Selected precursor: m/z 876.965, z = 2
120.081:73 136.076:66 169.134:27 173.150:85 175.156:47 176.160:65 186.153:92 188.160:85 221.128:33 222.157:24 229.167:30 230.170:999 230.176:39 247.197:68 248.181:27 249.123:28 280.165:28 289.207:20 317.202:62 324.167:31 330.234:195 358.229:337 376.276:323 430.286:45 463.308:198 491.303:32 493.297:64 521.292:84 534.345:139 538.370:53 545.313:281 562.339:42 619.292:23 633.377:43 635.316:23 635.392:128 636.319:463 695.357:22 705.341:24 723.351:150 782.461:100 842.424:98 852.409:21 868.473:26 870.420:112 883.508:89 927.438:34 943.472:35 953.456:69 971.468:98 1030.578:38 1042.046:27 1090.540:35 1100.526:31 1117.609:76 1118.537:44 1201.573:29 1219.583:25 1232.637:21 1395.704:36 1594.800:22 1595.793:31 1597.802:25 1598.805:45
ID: (+229.16)-QYDSFTFTASK(+229.16)
Posterior probability: 99%
Mods: a TMT 6/10/11-plex tag on the N-terminus and a TMT 6/10/11-plex tag on K11
Chemical formula: C75[13C]8H123N15[15N]2O24
Theoretical neutral mass: 1751.9136 Da
Share of listed intensity explained: 75%
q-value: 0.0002
Neutral mass: 1751.915 Da
Residues the ladder does not order: none
Peaks accounted for: 120.081 imm F, 136.076 imm Y, 221.128 internal-FT-CO, 230.170 tag ion, 249.123 internal-FT, 330.234 a1, 358.229 b1, 376.276 y1, 463.308 y2, 493.297 a2, 521.292 b2, 534.345 y3, 619.292 b3-NH3, 635.392 y4, 636.319 b3, 695.357 a4, 705.341 b4-H2O, 723.351 b4, 782.461 y5, 842.424 a5, 852.409 b5-H2O, 870.420 b5, 883.508 y6, 943.472 a6, 953.456 b6-H2O, 971.468 b6, 1030.578 y7, 1090.540 a7, 1100.526 b7-H2O, 1117.609 y8, 1118.537 b7, 1201.573 b8-H2O, 1219.583 b8, 1232.637 y9, 1395.704 y10

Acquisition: Sample species: Homo sapiens. For digestion, trypsin was used. Tandem mass spectra were obtained on Q Exactive HF by means of HCD fragmentation.